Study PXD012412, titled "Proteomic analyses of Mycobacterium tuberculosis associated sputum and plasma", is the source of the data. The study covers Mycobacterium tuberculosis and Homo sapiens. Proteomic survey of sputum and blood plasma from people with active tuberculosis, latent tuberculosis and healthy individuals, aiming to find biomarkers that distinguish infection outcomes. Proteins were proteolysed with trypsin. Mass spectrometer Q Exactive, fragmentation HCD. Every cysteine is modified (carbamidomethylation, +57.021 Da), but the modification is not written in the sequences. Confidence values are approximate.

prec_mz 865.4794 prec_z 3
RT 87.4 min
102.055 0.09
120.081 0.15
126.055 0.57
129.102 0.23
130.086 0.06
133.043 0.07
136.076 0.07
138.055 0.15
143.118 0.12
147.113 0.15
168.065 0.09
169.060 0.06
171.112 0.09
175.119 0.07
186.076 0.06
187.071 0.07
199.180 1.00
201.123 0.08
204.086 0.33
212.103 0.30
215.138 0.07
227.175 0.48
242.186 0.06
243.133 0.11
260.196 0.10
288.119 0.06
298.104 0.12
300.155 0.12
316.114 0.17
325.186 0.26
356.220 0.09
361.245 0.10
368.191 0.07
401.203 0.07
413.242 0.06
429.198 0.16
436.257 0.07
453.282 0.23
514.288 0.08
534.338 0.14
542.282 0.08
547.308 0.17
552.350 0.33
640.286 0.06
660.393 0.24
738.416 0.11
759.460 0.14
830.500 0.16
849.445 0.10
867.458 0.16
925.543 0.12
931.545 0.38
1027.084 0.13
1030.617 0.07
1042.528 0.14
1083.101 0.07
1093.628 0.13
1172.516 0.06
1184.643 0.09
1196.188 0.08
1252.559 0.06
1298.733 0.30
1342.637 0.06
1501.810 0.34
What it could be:
1. IIEGEPNLKVPGN[HexNAc]VTAVLGETLK (highly likely)
Chemical formula: C115H196N28O39
Monoisotopic mass: 2593.4214 Da
Precursor mass error: -2.0 ppm
Protein match: Polymeric immunoglobulin receptor (PIGR, P01833)
Residues: 457-479
Order taken from the database: P6-V10, P11-N13, G19-E20
Fragment ions: imm E at 102.055 | y1-H2O+ at 129.102 | y1-NH3+ at 130.086 | internal AV-CO at 143.118 | y1+ at 147.113 | internal EG-H2O at 169.060 | internal AV at 171.112 | internal EG at 187.071 | a2+ at 199.180 | internal VT at 201.123 | internal PN at 212.103 | internal TL at 215.138 | b2+ at 227.175 | y2-H2O+ at 242.186 | internal IE at 243.133 | y2+ at 260.196 | internal GET at 288.119 | internal EGE-H2O at 298.104 | internal IEG at 300.155 | internal EGE at 316.114 | internal PNL at 325.186 | b3+ at 356.220 | y3+ at 361.245 | internal LGET at 401.203 | b4+ at 413.242 | internal IEGE at 429.198 | internal PNLK at 453.282 | a5+ at 514.288 | b5+ at 542.282 | y5+ at 547.308 | internal PNLKV at 552.350 | y6+ at 660.393 | y7+ at 759.460 | y8+ at 830.500 | b8-NH3+ at 849.445 | y9+ at 931.545 | y18++ at 1027.084 | y10+ at 1030.617 | y19-NH3++ at 1083.101 | b10+ at 1093.628 | y21++ at 1184.643 | y13+ at 1501.810